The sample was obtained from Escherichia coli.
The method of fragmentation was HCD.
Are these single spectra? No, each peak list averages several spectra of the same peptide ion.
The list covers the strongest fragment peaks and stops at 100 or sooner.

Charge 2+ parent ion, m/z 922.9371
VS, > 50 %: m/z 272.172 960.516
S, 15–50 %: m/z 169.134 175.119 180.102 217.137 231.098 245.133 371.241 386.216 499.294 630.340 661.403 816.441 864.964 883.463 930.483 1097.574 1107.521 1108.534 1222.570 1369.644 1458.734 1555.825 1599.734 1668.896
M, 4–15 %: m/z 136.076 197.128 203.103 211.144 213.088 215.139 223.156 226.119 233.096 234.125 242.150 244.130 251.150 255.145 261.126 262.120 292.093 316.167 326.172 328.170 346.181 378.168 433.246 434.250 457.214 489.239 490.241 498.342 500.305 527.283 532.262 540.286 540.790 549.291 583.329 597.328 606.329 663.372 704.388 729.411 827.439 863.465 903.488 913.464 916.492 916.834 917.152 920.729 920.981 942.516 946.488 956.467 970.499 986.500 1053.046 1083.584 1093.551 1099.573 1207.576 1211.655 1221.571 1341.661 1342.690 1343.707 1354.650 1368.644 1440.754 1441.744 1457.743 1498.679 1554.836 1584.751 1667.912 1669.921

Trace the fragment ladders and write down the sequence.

A neutral mass of 1843.860 Da follows from the precursor at m/z 922.9371 with charge 2+.

The y series goes from the C-terminus, and its starting value is water plus a proton (19.018):
y1 175.119: +156.101 = R
y2 272.172: +97.053 = P
y3 371.241: +99.069 = V
y4 499.294: +128.053 = Q
y5 630.340: +131.046 = M
y6 729.411: +99.071 = V
y7 816.441: +87.030 = S
y8 930.483: +114.042 = N
From the last y ion up to MH+: 914.38 = a gap that this step does not resolve

b ladder (N-terminus first), start = proton (1.007):
b2 245.133: +244.126 = a mass that would fit F + P, or L/I + M
b3 346.181: +101.048 = T

Between the cleavages of b 346.181 and y 930.483, by the precursor mass: 569.21 = a gap that this step does not resolve

So far the sequence reads <gap 244.126>T<gap 569.21>NSVMQVPR, with masses in place of the unread parts.

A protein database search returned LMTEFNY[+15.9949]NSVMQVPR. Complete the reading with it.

244.126 = LM (calculated 244.125)
569.21 = EFNY[+15.9949] (calculated 569.212)
Total: 1843.860 Da calculated, 1843.860 Da from the precursor.

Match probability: 99%
Annotated peaks: 175.119 is y1; 272.172 is y2; 371.241 is y3; 499.294 is y4; 630.340 is y5; 729.411 is y6; 816.441 is y7; 930.483 is y8; 245.133 is b2; 346.181 is b3; 255.145 is y2-NH3; 913.464 is y8-NH3; 328.170 is b3-H2O; 457.214 is b4-H2O; 217.137 is a2; 378.168 is int TEF; 136.076 is imm Y; 500.305 is y4 isotope